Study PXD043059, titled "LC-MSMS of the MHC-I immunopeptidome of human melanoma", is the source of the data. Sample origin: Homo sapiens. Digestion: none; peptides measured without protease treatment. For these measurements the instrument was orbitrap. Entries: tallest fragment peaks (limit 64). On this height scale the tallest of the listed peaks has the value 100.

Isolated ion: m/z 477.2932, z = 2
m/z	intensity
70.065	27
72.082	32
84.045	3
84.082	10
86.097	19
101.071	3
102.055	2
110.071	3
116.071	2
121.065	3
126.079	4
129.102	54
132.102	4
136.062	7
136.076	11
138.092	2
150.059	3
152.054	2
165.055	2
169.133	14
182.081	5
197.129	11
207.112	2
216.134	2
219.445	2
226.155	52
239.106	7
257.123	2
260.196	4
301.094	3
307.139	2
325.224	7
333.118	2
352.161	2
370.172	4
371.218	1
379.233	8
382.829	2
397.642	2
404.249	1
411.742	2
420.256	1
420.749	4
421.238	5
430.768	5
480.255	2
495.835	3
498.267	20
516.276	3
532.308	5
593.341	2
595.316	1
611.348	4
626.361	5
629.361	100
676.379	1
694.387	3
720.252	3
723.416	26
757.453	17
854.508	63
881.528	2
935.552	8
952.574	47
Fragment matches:
- 132.102: y1
- 260.196: y2
- 404.249: y4
- 532.308: y6
- 629.361: y7
- 757.453: y8
- 379.233: y8(2+)
- 854.508: y9
- 197.129: b2
- 325.224: b3
- 694.387: b8
- 411.742: b9(2+)
- 611.348: y7-H2O
- 676.379: b8-H2O
- 169.133: a2
- 216.134: SK internal
- 226.155: PK internal
- 370.172: PGAGS internal
- 498.267: PGAGSK internal
- 70.065: Imm-P
- 72.082: Imm-V
- 84.082: Imm-K-NH3
- 86.097: Imm-L/I
Peptide: VPKPGAGSKL - 0.99
Modifications: none
Formula: C43H76N12O12
Theoretical neutral mass: 952.5706 Da
Mass error: +1.3 ppm
Explained intensity: 62%
Bond coverage: 7 of 9
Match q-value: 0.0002
Organism: Homo sapiens
Measured neutral mass: 952.572 Da
Order not fixed by the main ion series: G5-A6, G7-S8